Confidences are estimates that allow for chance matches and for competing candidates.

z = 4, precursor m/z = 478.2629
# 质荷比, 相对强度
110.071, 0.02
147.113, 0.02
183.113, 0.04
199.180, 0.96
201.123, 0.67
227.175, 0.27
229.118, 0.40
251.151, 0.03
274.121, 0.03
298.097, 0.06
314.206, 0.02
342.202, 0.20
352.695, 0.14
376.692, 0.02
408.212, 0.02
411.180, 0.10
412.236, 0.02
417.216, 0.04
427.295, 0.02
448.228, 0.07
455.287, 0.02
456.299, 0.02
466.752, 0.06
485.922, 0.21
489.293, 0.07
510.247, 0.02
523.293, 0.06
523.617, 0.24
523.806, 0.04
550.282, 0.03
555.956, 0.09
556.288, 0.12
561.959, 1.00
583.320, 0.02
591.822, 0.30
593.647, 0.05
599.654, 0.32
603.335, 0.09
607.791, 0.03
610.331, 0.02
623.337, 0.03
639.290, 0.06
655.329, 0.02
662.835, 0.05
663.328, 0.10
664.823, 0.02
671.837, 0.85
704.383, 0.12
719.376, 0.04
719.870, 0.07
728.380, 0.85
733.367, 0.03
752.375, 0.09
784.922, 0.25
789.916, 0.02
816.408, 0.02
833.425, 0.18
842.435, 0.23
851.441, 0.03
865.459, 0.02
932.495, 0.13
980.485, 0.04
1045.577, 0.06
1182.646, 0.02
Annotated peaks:
- Imm-H, 110.071
- y1, 147.113
- a2, 199.180
- int LD-CO, 201.123
- b2, 227.175
- int LD, 229.118
- int HI, 251.151
- int IC[Carbamidomethyl], 274.121
- int C[Carbamidomethyl]H, 298.097
- a3, 314.206
- b3, 342.202
- y5^2+, 352.695
- y6-H2O^2+, 408.212
- int IC[Carbamidomethyl]H, 411.180
- y6^2+, 417.216
- y10^3+, 448.228
- b4, 455.287
- y7^2+, 466.752
- y11^3+, 485.922
- y3, 489.293
- int C[Carbamidomethyl]HIV, 510.247
- y8^2+, 523.293
- y12^3+, 523.617
- y13^3+, 561.959
- y9^2+, 591.822
- y14^3+, 599.654
- y4, 603.335
- y10-H2O^2+, 662.835
- y10-NH3^2+, 663.328
- y10^2+, 671.837
- y5, 704.383
- y11-H2O^2+, 719.376
- y11-NH3^2+, 719.870
- y11^2+, 728.380
- y12^2+, 784.922
- y6, 833.425
- y13^2+, 842.435
- b7, 865.459
- y7, 932.495
- y8, 1045.577
- y9, 1182.646
Candidate: LLDLIC[Carbamidomethyl]HIVETNWRK (99%)
Elemental formula: C86H140N24O23S
Calculated monoisotopic mass: 1909.0244 Da
Matched intensity: 91%
Cleavages seen: 13 of 14
Measured neutral mass: 1909.022 Da
Order not shown by the fragments: W13-R14

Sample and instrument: Sample conditions: run type: standard. Precursor fragmentation: HCD. Source: synthetic peptides.